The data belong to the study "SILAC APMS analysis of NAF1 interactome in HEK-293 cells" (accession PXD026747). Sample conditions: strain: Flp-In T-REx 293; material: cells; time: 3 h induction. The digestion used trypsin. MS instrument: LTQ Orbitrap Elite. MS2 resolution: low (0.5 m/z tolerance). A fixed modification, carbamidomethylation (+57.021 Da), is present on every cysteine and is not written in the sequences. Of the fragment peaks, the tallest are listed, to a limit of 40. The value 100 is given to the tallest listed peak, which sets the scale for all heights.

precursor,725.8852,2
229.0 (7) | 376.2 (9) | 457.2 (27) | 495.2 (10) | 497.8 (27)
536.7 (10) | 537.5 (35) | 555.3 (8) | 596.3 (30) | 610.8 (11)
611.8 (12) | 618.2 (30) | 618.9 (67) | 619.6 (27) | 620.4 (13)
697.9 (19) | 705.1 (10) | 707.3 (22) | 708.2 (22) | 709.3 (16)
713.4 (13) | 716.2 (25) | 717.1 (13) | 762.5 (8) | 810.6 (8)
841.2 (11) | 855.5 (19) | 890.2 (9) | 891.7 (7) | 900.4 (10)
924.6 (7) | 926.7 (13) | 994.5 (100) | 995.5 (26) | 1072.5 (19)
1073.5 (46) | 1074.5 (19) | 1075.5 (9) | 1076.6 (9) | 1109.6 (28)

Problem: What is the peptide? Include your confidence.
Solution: LDIDPSTITWQR[Label:13C(6)]
Match probability: 99%

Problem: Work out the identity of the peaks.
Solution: y3 +WQR[Label:13C(6)] 495.2, y4 +T 596.3, y6 +TI 810.6, y8 +PS 994.5, y8^2 497.8, y9 +D 1109.6, y9^2 555.3, y10^2 +I 611.8, b2 +LD 229.0, b4 +ID 457.2, b8 855.5, y8 isotope 995.5

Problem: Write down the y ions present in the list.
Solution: y3, y4, y6, y8, y9 and y10.

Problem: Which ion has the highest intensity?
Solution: The m/z 994.5 peak is y8, meaning the last 8 residues (PSTITWQR), charge 1+.

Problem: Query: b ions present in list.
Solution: b2, b4 and b8.

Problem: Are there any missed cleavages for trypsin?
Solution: Missed sites: 0.